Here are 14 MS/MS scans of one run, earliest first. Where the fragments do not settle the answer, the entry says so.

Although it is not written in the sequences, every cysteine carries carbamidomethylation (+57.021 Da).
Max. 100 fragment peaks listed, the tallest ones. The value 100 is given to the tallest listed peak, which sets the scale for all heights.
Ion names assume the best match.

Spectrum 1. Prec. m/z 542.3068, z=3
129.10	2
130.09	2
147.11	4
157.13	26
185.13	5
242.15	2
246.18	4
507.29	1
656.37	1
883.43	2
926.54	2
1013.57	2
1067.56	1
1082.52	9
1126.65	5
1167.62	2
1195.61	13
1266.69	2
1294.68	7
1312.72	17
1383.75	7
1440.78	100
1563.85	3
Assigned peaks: y1-H2O 129.10 | y1-NH3 130.09 | y1 147.11 | a2 157.13 | b2 185.13 | b3 242.15 | y2 246.18 | y9 2+ 507.29 | y6-NH3 656.37 | y8 926.54 | y9 1013.57 | b11 1067.56 | y10 1126.65 | a12 1167.62 | b12 1195.61 | y12 1312.72 | y13 1383.75 | y14 1440.78
Putative IDs: {"AIGAGELSPRDQALVK": 0.99}
Monoisotopic mass: 1623.8944 Da
Cleavages seen: 10 of 15
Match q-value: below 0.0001

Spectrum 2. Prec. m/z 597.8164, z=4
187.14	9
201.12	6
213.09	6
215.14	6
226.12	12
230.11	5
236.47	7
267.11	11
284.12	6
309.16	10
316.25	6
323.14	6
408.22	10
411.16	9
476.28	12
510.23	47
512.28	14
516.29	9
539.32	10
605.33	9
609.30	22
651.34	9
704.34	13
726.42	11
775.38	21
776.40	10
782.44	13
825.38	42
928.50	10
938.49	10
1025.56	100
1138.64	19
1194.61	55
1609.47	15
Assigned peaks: internal TL-CO 187.14 | internal VT 201.12 | internal DP 213.09 | internal TL 215.14 | internal PQ 226.12 | internal QT 230.11 | b2 267.11 | b4 411.16 | b5 510.23 | y4 512.28 | internal PQTVL 539.32 | b6 609.30 | internal PTTTLH 651.34 | y6 726.42 | y14 2+ 782.44 | b8 825.38 | y8 928.50 | y9 1025.56 | y10 1138.64
Putative IDs: {"HESGVVTDPQTVLPTTTLHEVK": 0.90}
Monoisotopic mass: 2387.2333 Da
Cleavages seen: 10 of 21
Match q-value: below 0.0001

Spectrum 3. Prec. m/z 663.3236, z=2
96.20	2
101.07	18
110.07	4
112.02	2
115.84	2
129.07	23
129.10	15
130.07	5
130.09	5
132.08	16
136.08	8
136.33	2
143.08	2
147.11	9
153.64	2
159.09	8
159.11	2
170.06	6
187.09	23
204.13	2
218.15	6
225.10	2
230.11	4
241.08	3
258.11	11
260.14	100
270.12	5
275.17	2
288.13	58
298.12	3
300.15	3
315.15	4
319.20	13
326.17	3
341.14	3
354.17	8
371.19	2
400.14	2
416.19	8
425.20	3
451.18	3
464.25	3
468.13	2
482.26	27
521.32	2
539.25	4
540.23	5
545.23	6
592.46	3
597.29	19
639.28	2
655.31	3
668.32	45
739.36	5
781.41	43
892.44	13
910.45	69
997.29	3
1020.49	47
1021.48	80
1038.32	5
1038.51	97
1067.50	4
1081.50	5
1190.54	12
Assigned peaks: Q immonium 101.07 | y1-H2O 129.10 | y1-NH3 130.09 | Y immonium 136.08 | y1 147.11 | W immonium 159.09 | y2 218.15 | internal QE-CO 230.11 | internal QE 258.11 | a2 260.14 | b2-H2O 270.12 | b2 288.13 | internal LAD 300.15 | internal WQ 315.15 | y3 319.20 | internal QEL 371.19 | b3 416.19 | internal ADYT 451.18 | y4-H2O 464.25 | y4 482.26 | b4 545.23 | y5 597.29 | y6 668.32 | y7 781.41 | y8-H2O 892.44 | y8 910.45 | y9-H2O 1020.49 | y9-NH3 1021.48 | y9 1038.51
Putative IDs: {"TWQELADYTAK": 0.99}
Monoisotopic mass: 1324.6299 Da
Cleavages seen: 9 of 10
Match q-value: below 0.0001

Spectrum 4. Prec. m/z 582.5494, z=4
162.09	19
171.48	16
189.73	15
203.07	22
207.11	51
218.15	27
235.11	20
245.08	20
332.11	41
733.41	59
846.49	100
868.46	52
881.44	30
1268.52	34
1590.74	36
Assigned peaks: internal SD 203.07 | a2 207.11 | y2 218.15 | b2 235.11 | internal DE 245.08 | internal SDE 332.11 | y7 733.41 | y8 846.49 | y17 2+ 868.46
Putative IDs: {"FSDEIGGHLMSGHIITTAEIAK": 0.60}

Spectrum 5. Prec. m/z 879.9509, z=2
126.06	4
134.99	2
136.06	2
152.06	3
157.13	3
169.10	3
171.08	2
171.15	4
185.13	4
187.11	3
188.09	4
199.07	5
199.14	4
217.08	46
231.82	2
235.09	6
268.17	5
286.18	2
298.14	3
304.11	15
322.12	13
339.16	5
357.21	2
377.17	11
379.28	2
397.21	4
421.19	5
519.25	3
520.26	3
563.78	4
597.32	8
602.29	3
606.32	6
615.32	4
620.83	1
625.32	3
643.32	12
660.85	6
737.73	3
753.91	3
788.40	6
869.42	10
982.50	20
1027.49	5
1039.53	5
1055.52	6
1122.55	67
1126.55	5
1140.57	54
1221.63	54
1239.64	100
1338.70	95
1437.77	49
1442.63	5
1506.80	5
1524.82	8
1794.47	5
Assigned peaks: a2 157.13 | internal VS-H2O 169.10 | internal VV-CO 171.15 | b2 185.13 | internal VS 187.11 | internal VV 199.14 | y2-H2O 217.08 | y2 235.09 | internal VVS-H2O 268.17 | internal VVS 286.18 | y3-H2O 304.11 | y3 322.12 | internal GTVV 357.21 | internal PEIG 397.21 | y4 421.19 | y5 520.26 | internal PEIGTV 597.32 | b6-H2O 625.32 | b6 643.32 | b13-H2O 2+ 660.85 | b15-H2O 2+ 753.91 | b8 869.42 | b9 982.50 | b10 1039.53 | b11-H2O 1122.55 | b11 1140.57 | b12-H2O 1221.63 | b12 1239.64 | b13 1338.70 | b14 1437.77 | b15-H2O 1506.80 | b15 1524.82
Putative IDs: {"IASFSHPEIGTVVVSES": 0.99}
Monoisotopic mass: 1757.8836 Da
Cleavages seen: 10 of 16
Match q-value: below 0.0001

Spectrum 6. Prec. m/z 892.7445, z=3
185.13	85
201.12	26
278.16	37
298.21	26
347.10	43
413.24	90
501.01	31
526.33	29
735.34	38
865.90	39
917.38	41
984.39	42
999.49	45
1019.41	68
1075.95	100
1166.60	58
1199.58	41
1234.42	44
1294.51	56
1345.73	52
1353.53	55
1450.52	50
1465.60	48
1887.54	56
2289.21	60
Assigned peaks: b2 185.13 | y2 278.16 | b3 298.21 | b4 413.24 | b5 526.33 | y16-H2O 2+ 917.38 | y18 2+ 1019.41 | y19 2+ 1075.95 | y11 1294.51 | y13 1465.60
Putative IDs: {"ALLDILADEKENGPEDTTQDDDMK": 0.90}
Monoisotopic mass: 2675.2120 Da
Cleavages seen: 8 of 23
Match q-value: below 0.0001

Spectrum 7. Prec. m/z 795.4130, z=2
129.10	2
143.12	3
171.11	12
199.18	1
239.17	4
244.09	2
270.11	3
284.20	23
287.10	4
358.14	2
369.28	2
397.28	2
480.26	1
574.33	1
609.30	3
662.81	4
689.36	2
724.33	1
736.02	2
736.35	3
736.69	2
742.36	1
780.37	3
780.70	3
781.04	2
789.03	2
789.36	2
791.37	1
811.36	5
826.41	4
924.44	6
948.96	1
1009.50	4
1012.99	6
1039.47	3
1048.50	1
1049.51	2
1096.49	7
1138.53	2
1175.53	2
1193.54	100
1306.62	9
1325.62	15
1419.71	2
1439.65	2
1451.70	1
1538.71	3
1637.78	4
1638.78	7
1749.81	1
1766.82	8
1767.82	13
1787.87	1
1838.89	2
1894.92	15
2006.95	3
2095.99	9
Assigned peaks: a2 143.12 | b2 171.11 | internal PGD 270.11 | b3 284.20 | a4 369.28 | b4 397.28 | y4 480.26 | y5 609.30 | y6 724.33 | y7 811.36 | y8 924.44 | y9 1039.47 | y10 1096.49 | y11-H2O 1175.53 | y11 1193.54 | y12 1306.62 | y13 1419.71
Putative IDs: {"AVLLPGDLSDESFAR": 0.99}
Monoisotopic mass: 1588.8097 Da
Cleavages seen: 10 of 14
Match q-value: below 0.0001

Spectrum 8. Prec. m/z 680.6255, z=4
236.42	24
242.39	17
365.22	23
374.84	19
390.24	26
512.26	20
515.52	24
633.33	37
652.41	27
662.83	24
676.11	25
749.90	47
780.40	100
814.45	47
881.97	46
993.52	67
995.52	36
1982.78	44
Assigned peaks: y3 390.24 | b5 633.33 | prec-H2O 4+ 676.11 | b6 780.40 | y15 2+ 814.45 | b8 993.52
Putative IDs: {"RVVYDFVNVIQGDATLNQALIKDK": 0.60}

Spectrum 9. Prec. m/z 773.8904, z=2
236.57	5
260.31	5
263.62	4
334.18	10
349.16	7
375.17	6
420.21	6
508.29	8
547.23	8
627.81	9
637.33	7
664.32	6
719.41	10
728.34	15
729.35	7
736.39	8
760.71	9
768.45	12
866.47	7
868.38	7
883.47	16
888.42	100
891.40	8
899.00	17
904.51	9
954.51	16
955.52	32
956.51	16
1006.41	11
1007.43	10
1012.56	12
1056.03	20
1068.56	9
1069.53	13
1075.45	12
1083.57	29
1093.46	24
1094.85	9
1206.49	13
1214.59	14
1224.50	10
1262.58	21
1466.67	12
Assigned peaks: b3 334.18 | y4 508.29 | y5 637.33 | b6 664.32 | y6 736.39 | y7 883.47 | y8 954.51
Putative IDs: {"LGYMQAFVEYGIR": 0.90}
Monoisotopic mass: 1545.7650 Da
Cleavages seen: 6 of 12
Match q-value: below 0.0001
Probably mixed in: AFEHTAAYDSMIANYFGSMVPAYHGESK/4 at m/z 774.35, with y4 420.21 | b7 728.34 | y8 888.42 | b8 891.40 | b10 1093.46 | b11 1224.50 | y12 1262.58

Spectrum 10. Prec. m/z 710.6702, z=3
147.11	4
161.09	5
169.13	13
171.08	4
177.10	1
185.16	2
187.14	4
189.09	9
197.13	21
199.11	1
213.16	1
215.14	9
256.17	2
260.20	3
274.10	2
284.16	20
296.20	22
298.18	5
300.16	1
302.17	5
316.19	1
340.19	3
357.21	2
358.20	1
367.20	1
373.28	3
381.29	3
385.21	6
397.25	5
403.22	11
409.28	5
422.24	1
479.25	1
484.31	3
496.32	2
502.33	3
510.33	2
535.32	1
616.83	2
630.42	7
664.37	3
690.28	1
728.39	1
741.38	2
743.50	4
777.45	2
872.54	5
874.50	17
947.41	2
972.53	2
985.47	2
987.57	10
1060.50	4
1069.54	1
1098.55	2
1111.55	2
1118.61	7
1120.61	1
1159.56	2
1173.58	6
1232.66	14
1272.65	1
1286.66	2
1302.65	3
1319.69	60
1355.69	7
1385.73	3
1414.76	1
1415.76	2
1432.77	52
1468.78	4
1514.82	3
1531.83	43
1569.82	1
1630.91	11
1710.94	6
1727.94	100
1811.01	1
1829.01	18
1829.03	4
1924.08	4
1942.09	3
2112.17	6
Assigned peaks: y1 147.11 | b3 274.10 | y3 422.24 | y4 535.32 | y5 664.37 | y6 777.45 | y7 874.50
Putative IDs: {"SGEIDMTYNNMPIELFQK": 0.90}
Monoisotopic mass: 2128.9809 Da
Cleavages seen: 7 of 17
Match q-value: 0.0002
Probably mixed in: STLTPVVISNMDEIKELIK/3 at m/z 710.73, with b2 189.09 | y2 260.20 | b3 302.17 | y3 373.28 | b4 403.22 | y4 502.33 | y5 630.42 | y6 743.50 | y7 872.54 | y8 987.57 | y9 1118.61 | y10 1232.66 | y11 1319.69 | y12 1432.77 | y14 1630.91 | y16 1829.01 | y17 1942.09

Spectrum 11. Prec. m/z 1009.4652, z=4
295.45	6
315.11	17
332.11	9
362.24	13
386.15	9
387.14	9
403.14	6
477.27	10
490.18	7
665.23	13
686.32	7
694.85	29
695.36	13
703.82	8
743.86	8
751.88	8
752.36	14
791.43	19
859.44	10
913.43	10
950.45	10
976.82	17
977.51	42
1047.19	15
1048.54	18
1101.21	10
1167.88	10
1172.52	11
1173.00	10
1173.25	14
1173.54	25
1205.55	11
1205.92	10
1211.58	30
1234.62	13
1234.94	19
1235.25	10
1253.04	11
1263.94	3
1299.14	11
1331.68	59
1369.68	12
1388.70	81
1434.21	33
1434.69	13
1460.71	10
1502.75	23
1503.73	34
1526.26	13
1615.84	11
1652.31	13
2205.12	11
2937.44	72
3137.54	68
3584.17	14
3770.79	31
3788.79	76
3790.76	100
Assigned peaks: b3-H2O 315.11 | internal DTD 332.11 | y3 362.24 | b4-H2O 386.15 | b4-NH3 387.14 | y4 477.27 | y12 2+ 694.85 | y13 2+ 751.88 | y7 791.43 | y8 977.51 | y9 1048.54 | y10 1234.62 | y34 3+ 1234.94 | y35 3+ 1263.94 | y11 1331.68 | y12 1388.70 | y27-NH3 2+ 1460.71 | y13 1502.75 | y14 1615.84 | y27 2937.44 | y29 3137.54
Putative IDs: {"NMSADTDYSIAEAAFNKGETAMTINGPWAWSNIDKSK": 0.90}
Monoisotopic mass: 4033.8462 Da
Cleavages seen: 14 of 36
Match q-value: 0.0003

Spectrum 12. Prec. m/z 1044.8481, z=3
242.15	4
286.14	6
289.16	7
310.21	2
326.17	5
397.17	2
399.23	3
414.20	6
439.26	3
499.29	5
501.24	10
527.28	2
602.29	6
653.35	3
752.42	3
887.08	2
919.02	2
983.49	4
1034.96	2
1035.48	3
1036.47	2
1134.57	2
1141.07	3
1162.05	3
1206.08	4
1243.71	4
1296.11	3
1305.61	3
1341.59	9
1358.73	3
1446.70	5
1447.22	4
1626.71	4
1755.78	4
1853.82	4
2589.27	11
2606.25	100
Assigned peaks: b2 242.15 | internal DGL 286.14 | y2 289.16 | internal LPV 310.21 | internal PVE 326.17 | b4-NH3 397.17 | internal VEGL 399.23 | b4 414.20 | a5 499.29 | y4 501.24 | b5 527.28 | y5 602.29 | internal PVELVD 653.35 | y12 1341.59 | y15 1626.71 | y16 1755.78 | y24 2606.25
Putative IDs: {"LQDGLPVELVDVVEGLDGCHSANITPDNR": 0.90}
Monoisotopic mass: 3131.5193 Da
Cleavages seen: 9 of 28
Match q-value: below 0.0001

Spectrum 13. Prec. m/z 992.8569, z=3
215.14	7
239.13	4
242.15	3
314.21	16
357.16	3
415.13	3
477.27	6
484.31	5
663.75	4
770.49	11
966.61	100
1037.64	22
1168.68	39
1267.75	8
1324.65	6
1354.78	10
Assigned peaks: b2 215.14 | internal QL 242.15 | b3 314.21 | b4 477.27 | y8 770.49 | y10 966.61 | y11 1037.64 | y12 1168.68 | y13 1267.75 | y14 1354.78
Putative IDs: {"TLVYPANMTDSSTQLSVMAPVGAALLGLR": 0.90}
Monoisotopic mass: 2975.5460 Da
Cleavages seen: 9 of 28
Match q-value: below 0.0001

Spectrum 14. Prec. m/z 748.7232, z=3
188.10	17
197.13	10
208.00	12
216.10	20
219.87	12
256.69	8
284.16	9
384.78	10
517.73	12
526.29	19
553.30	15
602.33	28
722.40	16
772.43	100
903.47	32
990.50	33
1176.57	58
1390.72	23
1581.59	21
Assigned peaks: a2 188.10 | internal PV 197.13 | b2 216.10 | internal PVS 284.16 | internal PVSEL 526.29 | y5 602.33 | y7 772.43 | y8 903.47 | y9 990.50 | y11 1176.57 | y13 1390.72
Putative IDs: {"NTPVSELITLGESMGLENLAR": 0.90}
Monoisotopic mass: 2243.1467 Da
Cleavages seen: 7 of 20
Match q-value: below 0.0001

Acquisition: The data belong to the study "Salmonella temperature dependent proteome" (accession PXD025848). The biological source of the sample is Salmonella enterica subsp. enterica serovar Typhimurium str. 14028S. Experimental condition: strain: 14028s (NCTC 12023); genotype: wild type; material: whole cell lysate; treatment: growth temperature 20 °C; medium: LB medium. Digestion protease: trypsin. Source instrument: Q Exactive.